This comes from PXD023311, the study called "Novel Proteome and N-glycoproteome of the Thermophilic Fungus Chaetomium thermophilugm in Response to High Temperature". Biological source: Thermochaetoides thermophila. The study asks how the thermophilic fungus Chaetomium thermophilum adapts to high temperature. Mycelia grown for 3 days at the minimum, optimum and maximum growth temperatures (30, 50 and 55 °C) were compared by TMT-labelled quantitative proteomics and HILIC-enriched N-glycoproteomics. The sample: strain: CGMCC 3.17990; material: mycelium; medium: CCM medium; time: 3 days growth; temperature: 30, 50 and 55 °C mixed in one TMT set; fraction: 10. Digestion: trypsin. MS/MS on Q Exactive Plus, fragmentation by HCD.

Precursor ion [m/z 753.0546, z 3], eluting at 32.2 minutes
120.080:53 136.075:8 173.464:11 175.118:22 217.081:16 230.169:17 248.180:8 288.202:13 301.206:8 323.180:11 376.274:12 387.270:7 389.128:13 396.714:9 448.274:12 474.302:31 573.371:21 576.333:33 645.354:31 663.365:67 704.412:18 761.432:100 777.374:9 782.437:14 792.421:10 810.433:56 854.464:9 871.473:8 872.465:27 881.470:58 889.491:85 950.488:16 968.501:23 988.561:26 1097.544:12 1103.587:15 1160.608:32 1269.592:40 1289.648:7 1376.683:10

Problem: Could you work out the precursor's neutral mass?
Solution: 2256.142 Da, from (m/z − 1.00728) × 3.

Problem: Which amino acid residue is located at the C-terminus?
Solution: Arginine, symbol R.

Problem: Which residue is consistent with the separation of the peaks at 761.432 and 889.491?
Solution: Between the peaks lies a gap of 128.059, matching glutamine (Q), for which the residue mass is 128.059.

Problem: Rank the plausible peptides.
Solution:
1. [TMT6plex]-AFQSFASEGDVQGMVSVLR | 0.99

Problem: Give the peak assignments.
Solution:
* 175.118 = y1+
* 288.202 = y2+
* 387.270 = y3+
* 474.302 = y4+
* 573.371 = y5+
* 704.412 = y6+
* 761.432 = y7+
* 889.491 = y8+
* 988.561 = y9+
* 1103.587 = y10+
* 1160.608 = y11+
* 1289.648 = y12+
* 1376.683 = y13+
* 301.206 = b1+
* 448.274 = b2+
* 576.333 = b3+
* 663.365 = b4+
* 810.433 = b5+
* 881.470 = b6+
* 968.501 = b7+
* 1097.544 = b8+
* 1269.592 = b10+
* 871.473 = y8-H2O+
* 872.465 = y8-NH3+
* 645.354 = b4-H2O+
* 792.421 = b5-H2O+
* 950.488 = b7-H2O+
* 782.437 = a5+
* 217.081 = int SE
* 389.128 = int SEGD
* 120.080 = Imm-F
* 230.169 = cleaved tag

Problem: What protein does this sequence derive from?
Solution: Ring finger-like protein (CTHT_0045280, G0S9C0, Chaetomium thermophilum), residues 129 to 147.

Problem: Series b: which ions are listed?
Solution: b1, b2, b3, b4, b5, b6, b7, b8 and b10.

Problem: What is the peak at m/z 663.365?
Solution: The annotation at m/z 663.365 is b4+, which stands for the first 4 residues (AFQS), charge 1+.